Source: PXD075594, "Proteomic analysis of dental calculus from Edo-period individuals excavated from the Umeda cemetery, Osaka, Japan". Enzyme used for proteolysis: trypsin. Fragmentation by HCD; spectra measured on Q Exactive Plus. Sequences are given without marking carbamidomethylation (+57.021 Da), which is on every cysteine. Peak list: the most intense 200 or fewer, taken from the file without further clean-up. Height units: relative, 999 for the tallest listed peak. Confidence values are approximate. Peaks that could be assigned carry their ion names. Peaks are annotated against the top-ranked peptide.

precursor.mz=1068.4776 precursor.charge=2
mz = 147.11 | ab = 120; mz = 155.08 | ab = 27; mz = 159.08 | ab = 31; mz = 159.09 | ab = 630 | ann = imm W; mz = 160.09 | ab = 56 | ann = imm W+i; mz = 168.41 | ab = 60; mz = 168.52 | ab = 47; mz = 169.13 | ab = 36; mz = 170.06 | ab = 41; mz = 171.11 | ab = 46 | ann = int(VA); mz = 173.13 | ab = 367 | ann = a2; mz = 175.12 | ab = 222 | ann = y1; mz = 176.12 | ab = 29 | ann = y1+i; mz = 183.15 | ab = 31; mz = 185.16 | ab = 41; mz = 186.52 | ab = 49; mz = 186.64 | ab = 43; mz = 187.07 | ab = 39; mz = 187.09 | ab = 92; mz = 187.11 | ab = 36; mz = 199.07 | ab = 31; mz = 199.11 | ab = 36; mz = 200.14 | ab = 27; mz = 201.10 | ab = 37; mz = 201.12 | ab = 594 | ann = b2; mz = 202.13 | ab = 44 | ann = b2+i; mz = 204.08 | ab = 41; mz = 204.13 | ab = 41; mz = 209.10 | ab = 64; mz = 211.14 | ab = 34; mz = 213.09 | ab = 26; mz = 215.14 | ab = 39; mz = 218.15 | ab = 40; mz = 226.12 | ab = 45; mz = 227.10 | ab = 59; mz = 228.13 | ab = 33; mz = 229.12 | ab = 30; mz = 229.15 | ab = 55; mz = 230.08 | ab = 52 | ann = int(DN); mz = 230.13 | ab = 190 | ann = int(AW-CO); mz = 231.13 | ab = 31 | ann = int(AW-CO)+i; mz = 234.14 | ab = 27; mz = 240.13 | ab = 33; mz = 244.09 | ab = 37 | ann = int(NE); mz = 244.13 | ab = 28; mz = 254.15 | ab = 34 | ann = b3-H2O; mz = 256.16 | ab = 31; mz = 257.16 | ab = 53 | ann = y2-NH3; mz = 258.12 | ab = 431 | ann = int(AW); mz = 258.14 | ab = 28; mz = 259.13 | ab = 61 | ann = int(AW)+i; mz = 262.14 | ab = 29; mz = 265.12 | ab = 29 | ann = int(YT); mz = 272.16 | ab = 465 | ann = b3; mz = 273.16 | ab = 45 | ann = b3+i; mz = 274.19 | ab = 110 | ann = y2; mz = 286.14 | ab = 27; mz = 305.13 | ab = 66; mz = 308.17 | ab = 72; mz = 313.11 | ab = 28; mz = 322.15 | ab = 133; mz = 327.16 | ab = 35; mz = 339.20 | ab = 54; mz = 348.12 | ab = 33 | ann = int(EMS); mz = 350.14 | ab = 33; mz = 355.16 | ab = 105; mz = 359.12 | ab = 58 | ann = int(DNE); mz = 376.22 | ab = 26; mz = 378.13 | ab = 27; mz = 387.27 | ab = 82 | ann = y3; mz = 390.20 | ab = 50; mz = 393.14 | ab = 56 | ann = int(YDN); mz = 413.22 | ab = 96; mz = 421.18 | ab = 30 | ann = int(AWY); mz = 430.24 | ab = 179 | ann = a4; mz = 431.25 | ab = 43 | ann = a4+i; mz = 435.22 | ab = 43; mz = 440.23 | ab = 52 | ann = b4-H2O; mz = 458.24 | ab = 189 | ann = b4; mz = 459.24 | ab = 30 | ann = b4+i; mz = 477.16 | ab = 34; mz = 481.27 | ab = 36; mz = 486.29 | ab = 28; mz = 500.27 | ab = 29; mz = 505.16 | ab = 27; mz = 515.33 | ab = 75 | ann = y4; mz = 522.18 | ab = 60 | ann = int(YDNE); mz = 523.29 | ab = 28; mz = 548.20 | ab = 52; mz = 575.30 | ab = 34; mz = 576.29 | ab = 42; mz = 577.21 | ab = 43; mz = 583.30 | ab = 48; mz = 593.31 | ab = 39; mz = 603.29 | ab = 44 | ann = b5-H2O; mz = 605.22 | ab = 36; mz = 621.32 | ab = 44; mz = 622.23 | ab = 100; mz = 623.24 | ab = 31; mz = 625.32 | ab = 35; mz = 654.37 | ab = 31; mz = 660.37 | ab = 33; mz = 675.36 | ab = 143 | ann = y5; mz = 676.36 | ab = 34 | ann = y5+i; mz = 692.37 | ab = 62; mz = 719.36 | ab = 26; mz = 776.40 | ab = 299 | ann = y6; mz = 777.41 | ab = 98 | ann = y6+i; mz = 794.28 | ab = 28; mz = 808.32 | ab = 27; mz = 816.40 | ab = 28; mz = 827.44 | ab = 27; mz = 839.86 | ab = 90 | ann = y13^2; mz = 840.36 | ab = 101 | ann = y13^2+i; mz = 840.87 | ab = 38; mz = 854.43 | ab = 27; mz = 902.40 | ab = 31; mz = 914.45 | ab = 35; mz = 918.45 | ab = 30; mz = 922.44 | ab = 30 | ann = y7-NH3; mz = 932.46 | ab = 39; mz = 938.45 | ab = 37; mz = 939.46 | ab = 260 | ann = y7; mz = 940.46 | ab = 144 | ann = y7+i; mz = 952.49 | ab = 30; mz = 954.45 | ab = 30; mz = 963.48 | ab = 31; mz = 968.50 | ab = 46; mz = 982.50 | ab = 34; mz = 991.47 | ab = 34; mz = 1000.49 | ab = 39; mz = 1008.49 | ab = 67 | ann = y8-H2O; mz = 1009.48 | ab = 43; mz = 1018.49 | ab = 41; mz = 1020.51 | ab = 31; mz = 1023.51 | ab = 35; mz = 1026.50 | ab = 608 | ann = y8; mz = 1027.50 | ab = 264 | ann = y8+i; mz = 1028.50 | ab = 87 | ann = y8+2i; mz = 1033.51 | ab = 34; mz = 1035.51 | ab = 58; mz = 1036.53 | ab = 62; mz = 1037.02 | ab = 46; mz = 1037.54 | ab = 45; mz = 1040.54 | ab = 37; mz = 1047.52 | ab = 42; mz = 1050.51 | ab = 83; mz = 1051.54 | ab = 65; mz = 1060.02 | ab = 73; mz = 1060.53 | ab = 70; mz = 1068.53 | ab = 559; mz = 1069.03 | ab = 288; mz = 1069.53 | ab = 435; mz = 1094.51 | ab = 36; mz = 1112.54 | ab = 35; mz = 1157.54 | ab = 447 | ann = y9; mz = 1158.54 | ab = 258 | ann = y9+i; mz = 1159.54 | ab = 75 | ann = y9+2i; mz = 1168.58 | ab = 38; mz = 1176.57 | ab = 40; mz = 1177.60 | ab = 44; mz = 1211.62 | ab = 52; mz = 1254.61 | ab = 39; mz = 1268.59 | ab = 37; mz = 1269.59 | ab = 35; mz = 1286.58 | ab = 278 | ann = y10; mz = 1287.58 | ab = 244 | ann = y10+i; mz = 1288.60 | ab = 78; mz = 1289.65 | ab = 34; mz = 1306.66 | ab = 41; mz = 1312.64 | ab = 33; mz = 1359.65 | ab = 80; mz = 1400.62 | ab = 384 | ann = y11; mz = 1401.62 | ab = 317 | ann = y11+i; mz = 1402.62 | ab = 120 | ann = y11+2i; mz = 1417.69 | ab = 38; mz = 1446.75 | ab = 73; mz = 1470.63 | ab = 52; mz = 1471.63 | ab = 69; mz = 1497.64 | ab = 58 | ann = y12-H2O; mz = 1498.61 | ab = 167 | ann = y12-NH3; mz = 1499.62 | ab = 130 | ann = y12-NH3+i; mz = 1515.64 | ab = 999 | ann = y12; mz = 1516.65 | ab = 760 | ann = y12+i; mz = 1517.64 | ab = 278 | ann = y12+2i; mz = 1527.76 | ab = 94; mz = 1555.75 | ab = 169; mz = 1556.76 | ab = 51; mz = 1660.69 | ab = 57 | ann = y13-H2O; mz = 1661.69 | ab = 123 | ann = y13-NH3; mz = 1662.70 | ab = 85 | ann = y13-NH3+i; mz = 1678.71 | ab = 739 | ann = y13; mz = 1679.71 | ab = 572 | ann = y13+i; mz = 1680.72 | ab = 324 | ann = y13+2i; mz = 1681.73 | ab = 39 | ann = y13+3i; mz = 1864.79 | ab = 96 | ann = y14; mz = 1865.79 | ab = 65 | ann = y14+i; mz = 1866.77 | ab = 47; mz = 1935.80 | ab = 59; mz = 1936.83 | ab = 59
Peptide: TVAWYDNEMSYTCQLVR
Certainty: 99%
Alternatives: none close
Mods: only the fixed ones; Molecular formula: C93H138N24O30S2; Theoretical neutral mass: 2134.9452 Da; Precursor mass error: -2.1 ppm; Explained intensity: 65%; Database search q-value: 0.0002